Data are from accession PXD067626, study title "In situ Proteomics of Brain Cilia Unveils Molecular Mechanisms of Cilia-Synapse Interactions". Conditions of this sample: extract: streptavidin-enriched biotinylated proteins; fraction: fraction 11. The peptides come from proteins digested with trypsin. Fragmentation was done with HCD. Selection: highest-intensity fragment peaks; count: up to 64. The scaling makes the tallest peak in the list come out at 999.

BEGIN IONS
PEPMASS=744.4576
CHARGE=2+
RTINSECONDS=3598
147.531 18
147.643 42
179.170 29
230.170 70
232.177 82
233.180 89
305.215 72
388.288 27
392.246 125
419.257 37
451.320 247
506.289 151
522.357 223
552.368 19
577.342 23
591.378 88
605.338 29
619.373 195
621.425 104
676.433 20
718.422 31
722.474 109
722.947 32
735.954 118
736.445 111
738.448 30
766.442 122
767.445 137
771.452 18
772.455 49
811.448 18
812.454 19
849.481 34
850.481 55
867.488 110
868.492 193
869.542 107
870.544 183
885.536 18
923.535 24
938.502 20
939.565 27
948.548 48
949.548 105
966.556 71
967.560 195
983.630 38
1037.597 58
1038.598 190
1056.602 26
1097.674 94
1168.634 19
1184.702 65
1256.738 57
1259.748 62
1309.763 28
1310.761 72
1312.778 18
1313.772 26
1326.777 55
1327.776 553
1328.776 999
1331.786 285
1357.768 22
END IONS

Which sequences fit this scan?
[TMTpro]-SNIFTVAK[TMTpro]
Confidence: 99%

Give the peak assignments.
451.320 -> y1, 522.357 -> y2, 621.425 -> y3, 722.474 -> y4, 869.542 -> y5, 392.246 -> b1, 506.289 -> b2, 619.373 -> b3, 766.442 -> b4, 867.488 -> b5, 966.556 -> b6, 1037.597 -> b7, 849.481 -> b5-H2O, 948.548 -> b6-H2O, 591.378 -> a3, 738.448 -> a4, 305.215 -> tag ion

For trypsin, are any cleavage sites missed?
It has none.

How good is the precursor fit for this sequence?
The m/z calculates to 744.4575, so the error is +0.1 ppm.

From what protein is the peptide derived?
AP-1 complex subunit beta-1 (Ap1b1, O35643), residues 877 to 884.

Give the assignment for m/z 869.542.
The signal at m/z 869.542 corresponds to y5, namely the last 5 residues (FTVAK), charge 1+.